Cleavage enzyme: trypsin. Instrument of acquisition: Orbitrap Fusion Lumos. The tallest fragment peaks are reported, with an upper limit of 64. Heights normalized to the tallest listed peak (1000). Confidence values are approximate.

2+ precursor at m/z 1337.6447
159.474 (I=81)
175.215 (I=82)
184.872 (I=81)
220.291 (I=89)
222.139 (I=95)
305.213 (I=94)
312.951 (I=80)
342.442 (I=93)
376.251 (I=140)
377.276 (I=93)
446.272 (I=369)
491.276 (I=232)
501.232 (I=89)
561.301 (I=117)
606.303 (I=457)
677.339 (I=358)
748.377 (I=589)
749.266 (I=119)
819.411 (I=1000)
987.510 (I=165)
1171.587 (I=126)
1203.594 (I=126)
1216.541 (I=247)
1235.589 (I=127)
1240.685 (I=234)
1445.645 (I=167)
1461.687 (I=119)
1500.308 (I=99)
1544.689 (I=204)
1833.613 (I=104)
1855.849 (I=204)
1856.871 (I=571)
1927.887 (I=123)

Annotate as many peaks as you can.
819.41: b6
748.38: b5
606.30: b3
446.27: y4
677.34: b4
1216.54: y11
491.28: b2
1855.85: y17
1445.65: y13
987.51: b8
376.25: b1
561.30: y5
305.21: intact tag

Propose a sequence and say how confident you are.
[TMTpro]-ADDAAAPALETQPQGDEEDIASR
Estimated probability: 99%
Other contenders: nothing close

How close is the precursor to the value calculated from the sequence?
Expected m/z 1337.6418; deviation +2.2 ppm.

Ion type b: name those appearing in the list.
b1, b2, b3, b4, b5, b6 and b8.